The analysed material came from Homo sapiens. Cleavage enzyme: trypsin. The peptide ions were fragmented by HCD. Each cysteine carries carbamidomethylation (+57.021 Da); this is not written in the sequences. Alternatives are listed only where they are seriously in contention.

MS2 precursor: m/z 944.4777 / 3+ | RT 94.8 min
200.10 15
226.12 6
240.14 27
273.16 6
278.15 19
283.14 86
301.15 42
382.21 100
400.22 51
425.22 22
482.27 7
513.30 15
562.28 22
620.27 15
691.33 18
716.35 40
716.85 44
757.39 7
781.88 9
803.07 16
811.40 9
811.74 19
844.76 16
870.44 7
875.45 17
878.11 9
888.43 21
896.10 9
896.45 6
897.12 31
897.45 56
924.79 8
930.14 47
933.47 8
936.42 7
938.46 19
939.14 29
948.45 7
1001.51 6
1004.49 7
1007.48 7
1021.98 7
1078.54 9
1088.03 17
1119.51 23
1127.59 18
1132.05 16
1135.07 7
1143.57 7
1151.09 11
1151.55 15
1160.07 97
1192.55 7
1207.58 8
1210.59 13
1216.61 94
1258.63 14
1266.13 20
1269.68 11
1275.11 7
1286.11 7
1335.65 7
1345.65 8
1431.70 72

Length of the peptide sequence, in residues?
A total of 25 residues.

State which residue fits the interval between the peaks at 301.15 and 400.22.
gap=99.07; residue=valine (V); residue mass=99.07

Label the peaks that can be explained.
- b4-H2O, 382.21
- y20(2+), 1160.07
- y21(2+), 1216.61
- b3-H2O, 283.14
- y12, 1431.70
- y24(3+)+i, 897.45
- b4, 400.22
- y12(2+)+i, 716.85
- b3, 301.15
- y12(2+), 716.35
- y24(3+), 897.12
- y9, 1119.51
- y3, 425.22
- y4, 562.28
- y22(2+), 1266.13
- precursor-H2O(3+), 938.46
- y2, 278.15
- y5, 691.33
- y7, 875.45
- y18(2+), 1088.03
- y20-NH3(2+), 1151.55
- b2, 200.10
- b5, 513.30
- b12, 1269.68
- y13(2+), 781.88
- y23(3+), 878.11
- y21-H2O(2+), 1207.58
- a3, 273.16

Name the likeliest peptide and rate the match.
(carb)-VGTVIGSNKLEQMPSKEDAIEHFMK (99%)